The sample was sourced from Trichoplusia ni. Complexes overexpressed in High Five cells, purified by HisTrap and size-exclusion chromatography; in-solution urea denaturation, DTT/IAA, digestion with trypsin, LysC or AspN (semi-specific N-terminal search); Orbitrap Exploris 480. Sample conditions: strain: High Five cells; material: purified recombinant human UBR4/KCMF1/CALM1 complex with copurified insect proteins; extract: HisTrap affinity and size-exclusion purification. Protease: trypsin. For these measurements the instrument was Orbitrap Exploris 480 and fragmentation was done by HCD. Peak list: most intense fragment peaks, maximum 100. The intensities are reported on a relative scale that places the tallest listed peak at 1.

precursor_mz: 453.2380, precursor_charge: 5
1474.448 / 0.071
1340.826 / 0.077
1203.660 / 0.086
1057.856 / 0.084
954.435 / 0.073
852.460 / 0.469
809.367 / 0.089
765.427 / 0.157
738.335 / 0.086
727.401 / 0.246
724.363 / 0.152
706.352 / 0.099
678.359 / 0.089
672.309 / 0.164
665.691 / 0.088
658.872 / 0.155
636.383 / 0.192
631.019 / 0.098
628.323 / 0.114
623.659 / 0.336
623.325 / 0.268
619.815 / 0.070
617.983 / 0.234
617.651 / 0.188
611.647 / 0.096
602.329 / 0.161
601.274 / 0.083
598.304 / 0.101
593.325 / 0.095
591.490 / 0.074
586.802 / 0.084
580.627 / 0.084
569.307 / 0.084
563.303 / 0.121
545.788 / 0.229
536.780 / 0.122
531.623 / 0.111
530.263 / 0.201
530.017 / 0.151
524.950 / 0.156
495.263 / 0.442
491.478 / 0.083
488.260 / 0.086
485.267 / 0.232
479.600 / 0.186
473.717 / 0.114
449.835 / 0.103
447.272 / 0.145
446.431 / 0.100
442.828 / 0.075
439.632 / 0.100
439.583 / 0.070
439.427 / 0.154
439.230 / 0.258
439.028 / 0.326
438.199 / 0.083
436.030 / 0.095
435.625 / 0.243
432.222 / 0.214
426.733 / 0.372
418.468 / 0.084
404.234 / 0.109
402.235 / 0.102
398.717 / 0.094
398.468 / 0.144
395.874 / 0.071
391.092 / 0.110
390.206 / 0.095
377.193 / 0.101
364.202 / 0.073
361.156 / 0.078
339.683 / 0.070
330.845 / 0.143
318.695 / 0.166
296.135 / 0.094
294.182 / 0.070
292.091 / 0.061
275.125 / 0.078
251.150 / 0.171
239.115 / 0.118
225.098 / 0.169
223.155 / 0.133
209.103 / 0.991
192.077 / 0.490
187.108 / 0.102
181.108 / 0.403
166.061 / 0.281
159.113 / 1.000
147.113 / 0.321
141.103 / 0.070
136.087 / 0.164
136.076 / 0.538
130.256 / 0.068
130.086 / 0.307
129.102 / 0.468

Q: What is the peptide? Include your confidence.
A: AHSVYNHHLLTHSEVRAYK
ID confidence: secure, 99%
Next best: none

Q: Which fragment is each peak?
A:
129.102  y1-18
130.086  y1-17
136.076  immonium Y
147.113  y1
159.113  internal SV-28
181.108  a2
187.108  internal SV
209.103  b2
223.155  internal HL-28
225.098  internal HS
239.115  internal TH
251.150  internal HL
275.125  internal HH
296.135  b3
318.695  y5^2+
377.193  b4-18
426.733  y7^2+
439.028  y18^5+
439.230  internal LTHS
439.583  y11^3+
449.835  p-17^5+
473.717  b8^2+
485.267  y12^3+
495.263  y8^2+
530.263  b9^2+
536.780  y9-18^2+
545.788  y9^2+
586.802  b10^2+
593.325  y10-18^2+
602.329  y10^2+
623.325  y15^3+
623.659  y15^3+ 13C
628.323  b11-18^2+
636.383  y5
658.872  y11^2+
672.309  b6
727.401  y12^2+
765.427  y6
809.367  b7
852.460  y7
1203.660  y10